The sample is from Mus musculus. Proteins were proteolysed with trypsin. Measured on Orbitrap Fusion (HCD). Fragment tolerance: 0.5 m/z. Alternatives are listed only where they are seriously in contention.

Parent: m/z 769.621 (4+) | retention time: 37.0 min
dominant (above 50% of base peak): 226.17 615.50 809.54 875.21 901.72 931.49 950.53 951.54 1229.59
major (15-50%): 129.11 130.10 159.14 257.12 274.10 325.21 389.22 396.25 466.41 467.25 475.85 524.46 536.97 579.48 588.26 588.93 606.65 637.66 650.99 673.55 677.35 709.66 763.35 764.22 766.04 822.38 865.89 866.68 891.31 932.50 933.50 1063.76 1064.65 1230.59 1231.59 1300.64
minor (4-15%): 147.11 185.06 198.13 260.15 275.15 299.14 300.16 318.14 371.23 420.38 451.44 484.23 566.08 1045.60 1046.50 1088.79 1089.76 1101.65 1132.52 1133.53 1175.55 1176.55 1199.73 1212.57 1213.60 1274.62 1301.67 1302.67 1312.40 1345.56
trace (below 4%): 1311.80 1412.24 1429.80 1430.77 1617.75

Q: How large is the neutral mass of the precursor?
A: 3074.455 Da, where the mass equals 4 times (m/z − 1.00728).

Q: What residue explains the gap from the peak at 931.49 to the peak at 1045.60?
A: Subtraction gives 114.11, which matches the residue mass of asparagine (N) (114.04).

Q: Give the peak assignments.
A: y1 +K at 147.11; y2 +L at 260.15; y3 +E at 389.22; y8 at 931.49; y8(2+) at 466.41; y9 +N at 1045.60; y10 +S at 1132.52; y11 +P at 1229.59; y11(2+) at 615.50; y12 +A at 1300.64; y12(2+) at 650.99; y13 +E at 1429.80; y14(2+) +T at 766.04; y15 +S at 1617.75; y15(2+) at 809.54; y16(2+) +L at 865.89; y17(2+) +A at 901.72; y19(3+) +QV at 677.35; y20(2+) +P at 1063.76; y20(3+) at 709.66; b2 +WS at 274.10; b3 +P at 371.23; b7 at 822.38; b8 +Q at 950.53; b8(2+) at 475.85; b9(2+) +P at 524.46; b10 +Q at 1175.55; b10(2+) at 588.26; b11 +V at 1274.62; b12 +A at 1345.56; b12(2+) at 673.55; y1-18 at 129.11; y11-17 at 1212.57; b11(2+) or b5 at 637.66; Imm-W at 159.14; y8+i at 932.50; b8+i at 951.54; y9+i at 1046.50; y10+i at 1133.53; b10+i at 1176.55; y11-17+i at 1213.60; y11+i at 1230.59; y12+i at 1301.67; y13+i at 1430.77

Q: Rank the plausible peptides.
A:
1) WSPEHNAQPQVALSTEAPSNPDDSKELK [secure]

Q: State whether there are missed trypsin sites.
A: 1 missed, following K25.